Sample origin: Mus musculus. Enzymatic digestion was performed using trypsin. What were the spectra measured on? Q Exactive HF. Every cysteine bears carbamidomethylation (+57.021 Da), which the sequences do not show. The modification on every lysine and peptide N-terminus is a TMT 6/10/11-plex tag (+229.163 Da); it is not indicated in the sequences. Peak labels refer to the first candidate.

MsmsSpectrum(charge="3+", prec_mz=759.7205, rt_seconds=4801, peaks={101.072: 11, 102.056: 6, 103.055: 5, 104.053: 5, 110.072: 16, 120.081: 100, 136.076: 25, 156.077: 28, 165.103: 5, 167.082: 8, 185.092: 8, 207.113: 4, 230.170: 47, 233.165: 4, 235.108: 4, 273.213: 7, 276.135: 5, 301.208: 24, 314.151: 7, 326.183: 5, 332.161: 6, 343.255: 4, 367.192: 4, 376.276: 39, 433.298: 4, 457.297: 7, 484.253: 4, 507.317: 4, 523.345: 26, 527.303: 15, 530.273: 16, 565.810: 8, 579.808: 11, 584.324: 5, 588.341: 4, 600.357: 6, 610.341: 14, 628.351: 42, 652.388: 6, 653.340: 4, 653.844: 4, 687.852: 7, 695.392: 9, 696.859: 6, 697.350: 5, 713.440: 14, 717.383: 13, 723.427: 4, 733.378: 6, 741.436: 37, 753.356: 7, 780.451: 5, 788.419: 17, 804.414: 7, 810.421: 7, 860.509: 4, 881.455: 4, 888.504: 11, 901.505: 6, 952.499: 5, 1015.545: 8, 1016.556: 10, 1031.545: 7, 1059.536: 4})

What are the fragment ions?
376.276 is y1+, 523.345 is y2+, 695.392 is y4+, 810.421 is y5+, 881.455 is y6+, 952.499 is y7+, 343.255 is b1+, 457.297 is b2+, 588.341 is b3+, 717.383 is b4+, 788.419 is b5+, 901.505 is b6+, 1015.545 is b7+, 102.056 is immonium E, 104.053 is immonium M, 120.081 is immonium F, 136.076 is immonium Y, 230.170 is tag ion, 1016.556 is b7+ isotope

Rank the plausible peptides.
LNMEAINYM(+15.99)AADGDFK - high

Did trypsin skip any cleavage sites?
Count: 0.